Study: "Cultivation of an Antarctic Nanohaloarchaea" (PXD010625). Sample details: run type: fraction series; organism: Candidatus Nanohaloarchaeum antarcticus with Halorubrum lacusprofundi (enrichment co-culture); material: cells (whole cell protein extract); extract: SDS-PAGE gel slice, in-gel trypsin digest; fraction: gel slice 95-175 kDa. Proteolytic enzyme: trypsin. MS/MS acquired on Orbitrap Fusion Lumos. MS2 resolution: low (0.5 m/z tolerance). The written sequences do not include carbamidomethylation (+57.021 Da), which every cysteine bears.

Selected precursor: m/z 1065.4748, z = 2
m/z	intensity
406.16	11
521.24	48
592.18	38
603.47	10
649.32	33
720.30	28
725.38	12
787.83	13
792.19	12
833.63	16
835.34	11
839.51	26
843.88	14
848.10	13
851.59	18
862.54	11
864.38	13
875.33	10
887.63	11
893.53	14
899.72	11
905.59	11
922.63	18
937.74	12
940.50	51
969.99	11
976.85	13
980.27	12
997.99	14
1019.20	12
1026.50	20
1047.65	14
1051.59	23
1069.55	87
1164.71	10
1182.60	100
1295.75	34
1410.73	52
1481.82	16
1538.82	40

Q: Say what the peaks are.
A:
725.38	y6+
839.51	y7+
940.50	y8+
1069.55	y9+
1182.60	y10+
1295.75	y11+
1410.73	y12+
1481.82	y13+
1538.82	y14+
406.16	b3+
521.24	b4+
592.18	b5+
649.32	b6+
720.30	b7+
835.34	b8+
1051.59	y9-H2O+
1164.71	y10-H2O+

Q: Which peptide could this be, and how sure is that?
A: [Gln->pyro-Glu]-QYMDAGADIIETNTFNSTR, probability 99%

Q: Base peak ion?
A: The annotation at m/z 1182.60 is y10+, which stands for the last 10 residues (IETNTFNSTR), charge 1+.

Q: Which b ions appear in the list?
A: b3, b4, b5, b6, b7 and b8.

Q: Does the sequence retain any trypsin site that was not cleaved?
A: There are none.